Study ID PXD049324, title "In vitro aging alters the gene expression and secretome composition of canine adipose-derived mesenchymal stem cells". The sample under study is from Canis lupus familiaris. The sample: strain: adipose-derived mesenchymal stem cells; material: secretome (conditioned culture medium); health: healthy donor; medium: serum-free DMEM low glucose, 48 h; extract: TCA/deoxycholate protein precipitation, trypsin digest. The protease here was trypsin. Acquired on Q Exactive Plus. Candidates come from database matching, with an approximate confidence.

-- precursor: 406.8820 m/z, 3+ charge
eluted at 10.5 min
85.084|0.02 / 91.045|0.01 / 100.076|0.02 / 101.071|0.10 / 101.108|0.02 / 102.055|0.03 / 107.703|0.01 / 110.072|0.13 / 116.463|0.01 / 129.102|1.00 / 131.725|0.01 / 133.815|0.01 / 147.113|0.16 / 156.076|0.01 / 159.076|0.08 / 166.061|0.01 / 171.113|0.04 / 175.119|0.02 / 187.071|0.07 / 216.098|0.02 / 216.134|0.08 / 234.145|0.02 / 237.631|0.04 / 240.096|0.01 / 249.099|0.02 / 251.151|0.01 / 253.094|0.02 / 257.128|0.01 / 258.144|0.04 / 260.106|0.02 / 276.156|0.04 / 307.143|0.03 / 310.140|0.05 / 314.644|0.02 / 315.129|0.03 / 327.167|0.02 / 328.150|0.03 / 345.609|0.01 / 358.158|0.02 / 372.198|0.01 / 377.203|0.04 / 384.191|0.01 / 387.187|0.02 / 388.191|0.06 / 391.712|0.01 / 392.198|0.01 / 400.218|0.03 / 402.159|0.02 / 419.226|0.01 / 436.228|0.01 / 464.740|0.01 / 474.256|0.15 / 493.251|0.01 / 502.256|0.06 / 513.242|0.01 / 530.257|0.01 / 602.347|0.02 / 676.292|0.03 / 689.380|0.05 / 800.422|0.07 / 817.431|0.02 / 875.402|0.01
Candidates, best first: {"SKGEQSKPTEK": "firm"}
Mods: none | Monoisotopic mass: 1217.6252 Da | Error: -0.8 ppm | Share of listed intensity explained: 71% | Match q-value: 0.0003 | From protein: Calpastatin (CAST, A0A8C0N720) | Neutral mass: 1217.624 Da | Order not shown by the fragments: S1-K2, G3-E4
Ions assigned: 129.102 y_1-H2O+; 147.113 y_1+; 474.256 y_4+; 101.071 imm Q; 216.134 b_2+; 800.422 y_7-NH3+; 502.256 y_9++; 689.380 y_6+; 310.140 PTE-H2O internal; 377.203 y_3+; 258.144 y_2-H2O+; 237.631 y_4++; 276.156 y_2+; 400.218 y_7-H2O++; 328.150 PTE internal; 102.055 imm E; 315.129 GEQ internal; 101.108 imm K; 817.431 y_7+; 402.159 GEQS internal; 602.347 y_5+; 384.191 b_4-H2O+; 530.257 b_5+; 493.251 y_9-H2O++; 464.740 y_8-H2O++